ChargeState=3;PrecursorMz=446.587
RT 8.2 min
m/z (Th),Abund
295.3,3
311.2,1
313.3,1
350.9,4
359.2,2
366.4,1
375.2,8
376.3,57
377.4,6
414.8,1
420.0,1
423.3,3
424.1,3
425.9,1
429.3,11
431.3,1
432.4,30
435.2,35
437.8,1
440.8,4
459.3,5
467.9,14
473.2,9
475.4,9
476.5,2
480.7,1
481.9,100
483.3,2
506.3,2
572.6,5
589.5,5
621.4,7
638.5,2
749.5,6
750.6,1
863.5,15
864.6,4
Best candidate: [+229.1629]-EFDQNVK[+229.1629]
Probability: 99%
Lower-ranked matches: none
Modifications: a TMT 6/10/11-plex tag on the N-terminus and a TMT 6/10/11-plex tag on K7 | Formula: C54[13C]8H98N12[15N]2O18 | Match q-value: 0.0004 | Species: Homo sapiens
Fragment matches:
295.3 y3++
375.2 b4++
376.3 y1+
377.4 y1+ 13C
423.3 b5-H2O++
432.4 b5++
440.8 parent-H2O+++
473.2 b6-H2O++ or b6-NH3++
475.4 y2+
476.5 y2+ 13C
481.9 b6++
506.3 b2+
589.5 y3+
621.4 b3+
749.5 b4+
750.6 b4+ 13C
863.5 b5+
864.6 b5+ 13C

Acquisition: Derived from Homo sapiens. Sample conditions: material: cell line lysate. Digest: trypsin. The instrument was Orbitrap Fusion, and the fragmentation method was CID. Fragment tolerance: 0.5 m/z.